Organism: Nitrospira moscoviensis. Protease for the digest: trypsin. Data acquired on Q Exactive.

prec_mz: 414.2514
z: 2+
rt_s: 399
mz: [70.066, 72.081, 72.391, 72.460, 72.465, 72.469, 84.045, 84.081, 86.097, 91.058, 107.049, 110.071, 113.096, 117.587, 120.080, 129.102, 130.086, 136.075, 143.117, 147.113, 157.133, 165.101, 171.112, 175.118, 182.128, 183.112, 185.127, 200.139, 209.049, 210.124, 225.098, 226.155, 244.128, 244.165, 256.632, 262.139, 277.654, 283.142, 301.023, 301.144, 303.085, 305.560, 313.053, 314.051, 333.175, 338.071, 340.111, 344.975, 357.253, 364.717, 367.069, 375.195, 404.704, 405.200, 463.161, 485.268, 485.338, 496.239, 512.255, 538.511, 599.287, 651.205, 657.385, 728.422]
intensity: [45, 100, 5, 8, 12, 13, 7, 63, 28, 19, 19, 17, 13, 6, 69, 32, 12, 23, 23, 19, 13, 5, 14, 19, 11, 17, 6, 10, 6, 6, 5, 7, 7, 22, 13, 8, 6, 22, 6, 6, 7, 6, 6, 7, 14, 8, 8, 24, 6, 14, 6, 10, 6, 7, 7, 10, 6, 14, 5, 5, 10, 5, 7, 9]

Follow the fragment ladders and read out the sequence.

The uncharged mass of the precursor at m/z 414.2514 (2+) is 826.488 Da.

The y ladder begins at 19.018 (water plus a proton) and is read from the C-terminus:
y1 147.113: +128.095 = K
y2 244.165: +97.052 = P
y3 357.253: +113.088 = L/I
y4 485.338: +128.085 = K
y6 657.385: +172.047 = tentatively D + G, order unknown
y7 728.422: +71.037 = A
Gap from the last y ion to MH+: 99.07 = V

Partial sequence: VA[172.047 Da]KLPK. Mass does not tell L from I, so L stands for either.

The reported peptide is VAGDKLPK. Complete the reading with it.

Gap 172.047 -> GD (172.048)
Calculated mass 826.491 Da; observed 826.488 Da.

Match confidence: high
Matched peaks: {"immonium P": 70.066, "immonium V": 72.081, "immonium K-NH3": 84.081, "immonium L/I": 86.097, "y1-H2O+": 129.102, "y1-NH3+": 130.086, "a2+": 143.117, "y1+": 147.113, "b2+": 171.112, "a3+": 200.139, "b3-H2O+": 210.124, "y2-H2O+": 226.155, "y2+": 244.165, "y3+": 357.253, "y7++": 364.717, "y4+": 485.338, "y6+": 657.385, "y7+": 728.422}